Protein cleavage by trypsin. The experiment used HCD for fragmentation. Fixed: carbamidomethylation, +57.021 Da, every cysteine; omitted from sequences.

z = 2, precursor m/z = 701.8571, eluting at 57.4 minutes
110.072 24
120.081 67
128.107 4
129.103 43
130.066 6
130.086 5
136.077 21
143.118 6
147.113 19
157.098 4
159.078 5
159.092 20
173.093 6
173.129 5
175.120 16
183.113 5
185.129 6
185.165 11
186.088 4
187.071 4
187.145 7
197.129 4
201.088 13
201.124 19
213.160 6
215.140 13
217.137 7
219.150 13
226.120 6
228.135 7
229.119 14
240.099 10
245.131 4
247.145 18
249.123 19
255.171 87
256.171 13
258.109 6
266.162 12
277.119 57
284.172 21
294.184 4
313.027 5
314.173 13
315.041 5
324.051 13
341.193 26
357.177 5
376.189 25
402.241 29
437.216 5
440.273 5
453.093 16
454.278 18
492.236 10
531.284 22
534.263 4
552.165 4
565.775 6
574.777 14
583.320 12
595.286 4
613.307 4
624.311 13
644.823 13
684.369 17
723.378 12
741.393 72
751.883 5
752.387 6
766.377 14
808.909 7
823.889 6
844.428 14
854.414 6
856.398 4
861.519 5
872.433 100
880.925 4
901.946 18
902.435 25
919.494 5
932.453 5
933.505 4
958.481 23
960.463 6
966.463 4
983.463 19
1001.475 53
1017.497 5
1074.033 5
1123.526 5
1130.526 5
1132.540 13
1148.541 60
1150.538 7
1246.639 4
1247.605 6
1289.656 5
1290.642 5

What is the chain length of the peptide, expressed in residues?
It contains 12 residues.

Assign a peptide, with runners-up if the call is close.
[+42.0106]-LVFEMGTELGHK
Confidence: 0.99

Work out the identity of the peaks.
872.433 [y8]; 255.171 [b2]; 741.393 [y7]; 120.081 [Imm-F]; 1148.541 [y10]; 277.119 [int. FE]; 1001.475 [y9]; 129.103 [y1-H2O]; 402.241 [b3]; 341.193 [y3]; 376.189 [int. VFE]; 110.072 [Imm-H]; 531.284 [b4]; 284.172 [y2]; 249.123 [int. FE-CO]; 983.463 [y9-H2O]; 147.113 [y1]; 247.145 [int. VF]; 454.278 [y4]; 684.369 [y6]; 574.777 [y10 2+]; 219.150 [int. VF-CO]; 624.311 [y11 2+]; 583.320 [y5]; 266.162 [y2-H2O]; 723.378 [y7-H2O]; 492.236 [y9-H2O 2+]; 1247.605 [y11]; 565.775 [y10-H2O 2+]; 854.414 [y8-H2O]; 130.086 [y1-NH3]; 1130.526 [y10-H2O]; 159.078 [int. GT]; 437.216 [int. ELGH]; 128.107 [a1]

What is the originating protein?
Antizyme inhibitor 2 (AZIN2, Q96A70), residues 218 to 229.

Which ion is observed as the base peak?
At m/z 872.433: y8, corresponding to the last 8 residues (MGTELGHK), charge 1+.

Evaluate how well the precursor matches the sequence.
Computed m/z 701.8554, giving +2.4 ppm error.